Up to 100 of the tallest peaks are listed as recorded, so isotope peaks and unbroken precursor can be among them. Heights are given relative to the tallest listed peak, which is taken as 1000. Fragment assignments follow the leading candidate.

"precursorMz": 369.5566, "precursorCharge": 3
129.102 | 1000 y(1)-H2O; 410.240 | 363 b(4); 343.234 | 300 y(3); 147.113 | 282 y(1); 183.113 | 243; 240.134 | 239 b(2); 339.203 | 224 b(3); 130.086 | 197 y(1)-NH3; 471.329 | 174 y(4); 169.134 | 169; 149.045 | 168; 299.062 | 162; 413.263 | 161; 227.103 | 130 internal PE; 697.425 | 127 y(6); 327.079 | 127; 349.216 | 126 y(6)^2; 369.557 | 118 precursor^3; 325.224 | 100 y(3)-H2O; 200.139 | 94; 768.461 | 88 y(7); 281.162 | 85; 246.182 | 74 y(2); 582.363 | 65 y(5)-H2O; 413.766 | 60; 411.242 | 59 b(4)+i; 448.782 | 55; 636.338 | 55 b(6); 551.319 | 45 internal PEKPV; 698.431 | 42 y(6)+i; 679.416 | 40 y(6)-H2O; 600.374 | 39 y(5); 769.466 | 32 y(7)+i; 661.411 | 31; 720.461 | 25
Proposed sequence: KQ[Ammonia-loss]VAPEKPVK - favoured, 70%

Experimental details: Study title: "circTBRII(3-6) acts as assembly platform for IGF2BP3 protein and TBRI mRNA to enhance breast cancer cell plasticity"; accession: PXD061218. Sample: Homo sapiens. Digestion: trypsin. Spectra were recorded on Orbitrap Exploris 480 using HCD fragmentation.